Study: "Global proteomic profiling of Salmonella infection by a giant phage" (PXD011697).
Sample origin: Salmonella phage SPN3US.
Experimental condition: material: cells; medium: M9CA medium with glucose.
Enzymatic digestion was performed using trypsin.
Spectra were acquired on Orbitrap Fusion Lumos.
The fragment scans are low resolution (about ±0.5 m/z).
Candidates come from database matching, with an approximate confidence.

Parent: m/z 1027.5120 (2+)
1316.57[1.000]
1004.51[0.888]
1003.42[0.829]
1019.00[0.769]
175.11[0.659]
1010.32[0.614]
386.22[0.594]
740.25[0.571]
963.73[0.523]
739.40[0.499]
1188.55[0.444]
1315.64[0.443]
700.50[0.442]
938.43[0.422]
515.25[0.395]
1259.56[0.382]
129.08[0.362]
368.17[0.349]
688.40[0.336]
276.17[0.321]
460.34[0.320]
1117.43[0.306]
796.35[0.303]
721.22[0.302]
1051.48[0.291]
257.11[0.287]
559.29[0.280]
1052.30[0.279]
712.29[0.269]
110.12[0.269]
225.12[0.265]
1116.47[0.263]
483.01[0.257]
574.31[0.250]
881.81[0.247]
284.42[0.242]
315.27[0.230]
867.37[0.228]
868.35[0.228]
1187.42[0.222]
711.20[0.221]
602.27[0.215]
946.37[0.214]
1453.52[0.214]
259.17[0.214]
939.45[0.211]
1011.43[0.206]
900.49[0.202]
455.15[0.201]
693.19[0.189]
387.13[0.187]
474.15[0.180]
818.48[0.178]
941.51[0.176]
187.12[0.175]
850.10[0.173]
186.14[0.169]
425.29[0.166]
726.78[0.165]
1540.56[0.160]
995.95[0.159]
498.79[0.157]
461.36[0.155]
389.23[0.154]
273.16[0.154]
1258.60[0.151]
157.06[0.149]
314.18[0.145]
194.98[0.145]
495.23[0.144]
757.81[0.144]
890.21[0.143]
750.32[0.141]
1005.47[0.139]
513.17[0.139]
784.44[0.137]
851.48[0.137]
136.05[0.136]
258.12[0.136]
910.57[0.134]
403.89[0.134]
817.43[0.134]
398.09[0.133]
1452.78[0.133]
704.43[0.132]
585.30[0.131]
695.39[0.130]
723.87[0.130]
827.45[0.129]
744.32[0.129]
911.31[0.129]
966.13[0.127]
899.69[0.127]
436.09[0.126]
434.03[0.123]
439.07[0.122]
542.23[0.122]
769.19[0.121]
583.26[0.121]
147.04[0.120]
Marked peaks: 175.11 = y1 +R | 276.17 = y2 +T | 389.23 = y3 +L | 460.34 = y4 +A | 559.29 = y5 +V | 688.40 = y6 +E | 817.43 = y7 +E | 946.37 = y8 +E | 1003.42 = y9 +G | 1116.47 = y10 +L | 1258.60 = y12 +AA | 1315.64 = y13 +G | 1452.78 = y14 +H | 963.73 = y18^2 | 129.08 = b2 +AG | 257.11 = b3 +K | 386.22 = b4 +E | 515.25 = b5 +E | 602.27 = b6 +S | 739.40 = b7 +H | 796.35 = b8 +G | 867.37 = b9 +A | 938.43 = b10 +A | 1051.48 = b11 +L | 157.06 = y1-H2O | 259.17 = y2-NH3 | 368.17 = b4-H2O | 585.30 = b6-NH3 | 574.31 = a6 | 1019.00 = precursor-H2O^2 | 110.12 = H immonium | 387.13 = b4 isotope | 939.45 = b10 isotope
What it could be:
  AGKEESHGAALGEEEVALTR | 0.99
Modified residues: none | Formula: C85H140N26O33 | Theoretical neutral mass: 2053.0076 Da | Precursor mass error: +0.9 ppm | Matched intensity: 43% | Cleavages seen: 18 of 19 | Residues whose order the peaks leave open: A1-G2